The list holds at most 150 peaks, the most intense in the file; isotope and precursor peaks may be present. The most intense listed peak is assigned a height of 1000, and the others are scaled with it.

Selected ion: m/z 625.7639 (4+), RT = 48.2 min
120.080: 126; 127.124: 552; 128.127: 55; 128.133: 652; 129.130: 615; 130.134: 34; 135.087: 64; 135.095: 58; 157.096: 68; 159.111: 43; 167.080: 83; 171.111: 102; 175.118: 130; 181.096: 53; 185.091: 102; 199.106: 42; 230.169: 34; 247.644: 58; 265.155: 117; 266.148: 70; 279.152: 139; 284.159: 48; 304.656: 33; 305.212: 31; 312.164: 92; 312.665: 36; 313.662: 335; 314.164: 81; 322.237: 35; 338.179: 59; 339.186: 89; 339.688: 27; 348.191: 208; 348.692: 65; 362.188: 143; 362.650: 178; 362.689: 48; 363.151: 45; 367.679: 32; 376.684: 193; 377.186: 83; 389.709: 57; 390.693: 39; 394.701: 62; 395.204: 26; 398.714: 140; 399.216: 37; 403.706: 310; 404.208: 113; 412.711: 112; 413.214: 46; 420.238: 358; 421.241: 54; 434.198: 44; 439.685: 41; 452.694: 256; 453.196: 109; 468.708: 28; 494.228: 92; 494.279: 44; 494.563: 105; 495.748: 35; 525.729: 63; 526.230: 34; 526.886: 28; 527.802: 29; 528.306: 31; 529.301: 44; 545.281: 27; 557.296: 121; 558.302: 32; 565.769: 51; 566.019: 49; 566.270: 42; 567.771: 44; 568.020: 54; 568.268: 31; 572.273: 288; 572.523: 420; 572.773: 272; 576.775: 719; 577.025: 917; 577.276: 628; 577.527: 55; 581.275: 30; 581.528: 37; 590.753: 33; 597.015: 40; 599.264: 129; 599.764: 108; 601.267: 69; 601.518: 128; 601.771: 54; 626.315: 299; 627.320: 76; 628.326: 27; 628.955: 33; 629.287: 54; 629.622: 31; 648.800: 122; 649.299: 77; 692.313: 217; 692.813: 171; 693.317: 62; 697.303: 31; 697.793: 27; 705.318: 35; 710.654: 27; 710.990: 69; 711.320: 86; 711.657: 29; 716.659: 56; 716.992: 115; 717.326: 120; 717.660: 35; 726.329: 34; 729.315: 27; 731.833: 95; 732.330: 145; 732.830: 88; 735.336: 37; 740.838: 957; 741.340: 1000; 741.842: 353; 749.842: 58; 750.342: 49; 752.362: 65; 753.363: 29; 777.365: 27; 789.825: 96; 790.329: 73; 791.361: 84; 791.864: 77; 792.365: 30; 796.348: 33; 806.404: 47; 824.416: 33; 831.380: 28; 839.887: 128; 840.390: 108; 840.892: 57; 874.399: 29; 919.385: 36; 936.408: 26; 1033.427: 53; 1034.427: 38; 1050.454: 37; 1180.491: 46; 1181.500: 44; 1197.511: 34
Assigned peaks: y1 +R (175.118), y2 +Y (338.179), y3 +R (494.279), y3 2+ (247.644), y4 2+ +E (312.164), y5 +E (752.362), y5 2+ (376.684), y6 2+ +D (434.198), y12 2+ (789.825), y12 3+ (526.886), b1 +(tmtpro)-D (420.238), b2 +H (557.296), b2 2+ (279.152), b3 2+ +S(ph) (362.650), y5-NH3 (735.336), y5-H2O 2+ (367.679), y7-H3PO4 (936.408), y7-H3PO4 2+ (468.708), y8-H3PO4 (1050.454), y8-H3PO4 2+ (525.729), y9-H3PO4 (1197.511), y9-H3PO4 2+ (599.264), y10-H3PO4 2+ (648.800), y11-H3PO4 2+ (692.313), y12-H3PO4 2+ (740.838), y13-H3PO4 2+ (791.361), y14-H3PO4 2+ (839.887), b3-H3PO4 2+ (313.662), b4-H3PO4 2+ (362.188), b5-H3PO4 (824.416), b5-H3PO4 2+ (412.711), b5-H2O 2+ (452.694), a2 (529.301), precursor-H3PO4 4+ (601.267), int. PSV-H2O (266.148), int. PSV (284.159), imm F (120.080), intact tag (305.212), tag reporter (127.124), tag reporter (128.127), tag reporter (128.133), tag reporter (129.130), tag reporter (130.134), y4 2+ isotope (312.665), b3-H3PO4 2+ isotope (314.164), b4-H3PO4 2+ isotope (362.689), b3 2+ isotope (363.151), y5 2+ isotope (377.186), b5-H3PO4 2+ isotope (413.214), b1 isotope (421.241), b5-H2O 2+ isotope (453.196), y8-H3PO4 2+ isotope (526.230), b2 isotope (558.302), y9-H3PO4 2+ isotope (599.764), precursor-H3PO4 4+ isotope (601.518), precursor-H3PO4 4+ 2nd isotope (601.771), y10-H3PO4 2+ isotope (649.299), y11-H3PO4 2+ isotope (692.813), y11-H3PO4 2+ 2nd isotope (693.317), y12-H3PO4 2+ isotope (741.340), y12-H3PO4 2+ 2nd isotope (741.842), y5 isotope (753.363), y12 2+ isotope (790.329), y13-H3PO4 2+ isotope (791.864), y13-H3PO4 2+ 2nd isotope (792.365), y14-H3PO4 2+ isotope (840.390), y14-H3PO4 2+ 2nd isotope (840.892)
Sequences that fit:
1. (tmtpro)-DHS(ph)PTPSVFNS(ph)DEERYR (99%)
Modified residues: a TMTpro tag on the N-terminus, phosphorylation on S3 and phosphorylation on S11
Bonds covered: 10 of 16
Observed mass: 2499.026 Da
Stretches of unproven order: P4-T5, P6-S11

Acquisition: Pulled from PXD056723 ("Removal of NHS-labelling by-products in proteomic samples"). Species in the dataset: Homo sapiens and Bos taurus. The sample: strain: Expi293; material: cell line tryptic peptides; treatment: pooled quench conditions; extract: phosphopeptide enriched (Zr IMAC); pooled channels: Tris, hydroxylamine, methylamine quench. Protease used: trypsin. Acquired on Orbitrap Ascend with HCD.